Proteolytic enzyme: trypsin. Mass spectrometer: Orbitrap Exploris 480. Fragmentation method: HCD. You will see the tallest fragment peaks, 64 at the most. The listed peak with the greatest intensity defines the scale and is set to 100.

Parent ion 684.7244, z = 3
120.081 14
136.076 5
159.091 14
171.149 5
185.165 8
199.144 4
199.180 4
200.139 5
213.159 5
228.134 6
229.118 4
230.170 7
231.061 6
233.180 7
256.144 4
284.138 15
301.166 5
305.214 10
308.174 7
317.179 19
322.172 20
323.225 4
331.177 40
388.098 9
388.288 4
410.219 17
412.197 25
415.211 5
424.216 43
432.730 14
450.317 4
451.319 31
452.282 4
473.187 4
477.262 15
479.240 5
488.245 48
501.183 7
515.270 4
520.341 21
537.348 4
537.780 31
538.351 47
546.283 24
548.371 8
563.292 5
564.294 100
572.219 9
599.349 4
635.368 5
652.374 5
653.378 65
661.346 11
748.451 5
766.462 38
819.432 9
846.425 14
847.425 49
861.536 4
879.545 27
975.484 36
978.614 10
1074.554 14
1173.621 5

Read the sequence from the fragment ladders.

A neutral mass of 2051.151 Da follows from the precursor at m/z 684.7244 with charge 3+.

The y series goes from the C-terminus, and its starting value is water plus a proton (19.018):
y1 451.319: +432.301 = K(+304.21)
y2 538.351: +87.032 = S
y3 653.378: +115.027 = D
y4 766.462: +113.084 = L/I
y5 879.545: +113.083 = L/I
y6 978.614: +99.069 = V
The gap from the last y ion to the whole peptide (MH+) is 1073.54, which corresponds to an unassigned stretch

b-ion series, N-terminus onward, starting at 1.007 (a proton):
b2 477.262: +476.255 = a gap that could be D + G, after taking off the terminal +304.21
b3 564.294: +87.032 = S
b4 661.346: +97.052 = P
b5 847.425: +186.079 = W
b6 975.484: +128.059 = Q
b7 1074.554: +99.070 = V
b8 1173.621: +99.067 = V

Combined: [476.255 Da]SPWQVVLLDSK[+304.2071]. These steps give only the mass of each gap. L is written for L/I.

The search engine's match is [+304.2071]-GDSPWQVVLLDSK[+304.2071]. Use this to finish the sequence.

476.255: [+304.2071]-GD, 476.256 by calculation
Whole peptide: calculated 2051.155 Da, measured 2051.151.

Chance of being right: 99%
Assignments: 159.091 is immonium W; 171.149 is int VV-28; 185.165 is int VL-28; 199.144 is int VV; 200.139 is int QV-28; 213.159 is int VL; 228.134 is int QV; 229.118 is int LD; 256.144 is int PW-28; 284.138 is int PW; 305.214 is cleaved tag; 412.197 is int PWQ; 451.319 is y1; 477.262 is b2; 520.341 is y2-18; 538.351 is y2; 546.283 is b3-18; 564.294 is b3; 635.368 is y3-18; 653.378 is y3; 661.346 is b4; 748.451 is y4-18; 766.462 is y4; 819.432 is a5; 847.425 is b5; 861.536 is y5-18; 879.545 is y5; 975.484 is b6; 978.614 is y6; 1074.554 is b7; 1173.621 is b8